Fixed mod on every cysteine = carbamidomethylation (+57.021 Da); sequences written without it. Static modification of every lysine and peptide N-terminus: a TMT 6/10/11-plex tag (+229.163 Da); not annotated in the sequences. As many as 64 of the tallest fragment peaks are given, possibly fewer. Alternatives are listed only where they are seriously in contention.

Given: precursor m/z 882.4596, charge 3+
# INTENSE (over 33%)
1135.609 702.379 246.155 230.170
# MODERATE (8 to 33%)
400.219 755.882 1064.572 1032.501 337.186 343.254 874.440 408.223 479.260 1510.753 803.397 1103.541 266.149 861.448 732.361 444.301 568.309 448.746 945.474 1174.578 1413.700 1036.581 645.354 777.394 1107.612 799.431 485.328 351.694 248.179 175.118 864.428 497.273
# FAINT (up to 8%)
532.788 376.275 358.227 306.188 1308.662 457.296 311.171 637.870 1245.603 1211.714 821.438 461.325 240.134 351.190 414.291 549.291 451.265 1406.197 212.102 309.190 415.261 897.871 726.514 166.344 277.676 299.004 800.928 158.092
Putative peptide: LAACGPPPAAPPAAAASAAASGVAGDAR, probability 0.99
Modified residues: only the fixed ones
Calculated mass: 2644.3594 Da
Bonds covered: 19 of 27
Measured neutral mass: 2644.357 Da
Stretches of unproven order: P7-A9, P12-A13, S21-D26
Labelled peaks:
y1-NH3	158.092
y1	175.118
whole tag	230.170
internal PAA	240.134
y2	246.155
internal PPA	266.149
internal PAAA	311.171
internal PPAA	337.186
b1	343.254
internal PPAAA	408.223
b2	414.291
internal PPAAAA	479.260
b3	485.328
b4	645.354
b5	702.379
y8	732.361
y18++	755.882
b6	799.431
y9	803.397
y10	874.440
y11	945.474
y12	1032.501
a9	1036.581
b9	1064.572
y13	1103.541
a10	1107.612
b10	1135.609
y14	1174.578
y15	1245.603
y17	1413.700
y18	1510.753

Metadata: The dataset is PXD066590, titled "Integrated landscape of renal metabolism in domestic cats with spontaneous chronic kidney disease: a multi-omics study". Derived from Felis catus. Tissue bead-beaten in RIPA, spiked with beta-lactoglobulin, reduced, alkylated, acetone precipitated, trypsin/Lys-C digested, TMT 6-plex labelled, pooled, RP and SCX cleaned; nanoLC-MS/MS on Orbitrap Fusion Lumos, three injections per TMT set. Sample conditions: material: kidney cortex. Digestion of the proteins employed trypsin. The spectra were recorded on Orbitrap Fusion Lumos.